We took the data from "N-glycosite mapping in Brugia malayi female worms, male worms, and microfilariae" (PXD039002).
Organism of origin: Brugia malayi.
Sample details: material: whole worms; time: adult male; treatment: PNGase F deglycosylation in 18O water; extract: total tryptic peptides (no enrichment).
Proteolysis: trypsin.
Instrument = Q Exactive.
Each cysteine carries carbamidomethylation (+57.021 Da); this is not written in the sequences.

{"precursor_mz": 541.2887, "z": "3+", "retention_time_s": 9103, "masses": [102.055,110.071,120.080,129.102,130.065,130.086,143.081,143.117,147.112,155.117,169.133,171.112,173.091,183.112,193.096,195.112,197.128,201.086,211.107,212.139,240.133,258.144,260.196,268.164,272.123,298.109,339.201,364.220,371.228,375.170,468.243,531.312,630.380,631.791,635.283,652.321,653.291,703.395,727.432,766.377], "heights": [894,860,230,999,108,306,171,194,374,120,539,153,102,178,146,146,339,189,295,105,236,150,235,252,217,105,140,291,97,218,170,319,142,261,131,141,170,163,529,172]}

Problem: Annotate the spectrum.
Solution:
- y1, 147.112
- y2, 260.196
- y5, 531.312
- y6, 630.380
- y7, 727.432
- y7++, 364.220
- b5, 653.291
- b6, 766.377
- y1-H2O, 129.102
- y1-NH3, 130.086
- y3-H2O, 371.228
- b2-CH4SO, 212.139
- b5-H2O, 635.283
- internal PVA, 268.164
- internal AAE, 272.123
- internal PVAA, 339.201
- internal PVAAE, 468.243
- imm. E, 102.055
- imm. F, 120.080

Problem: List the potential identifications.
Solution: KM[Oxidation]EFTLEPVAAELK
Chance of being right: 0.99

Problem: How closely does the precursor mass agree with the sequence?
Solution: Error +0.6 ppm vs. calculated m/z 541.2884.

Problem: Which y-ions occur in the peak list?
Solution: y1, y2, y5, y6 and y7.

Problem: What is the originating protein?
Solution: Phosphoglycerate kinase (bma-pgk-1, A0A0H5S3P5), residues 71 to 84.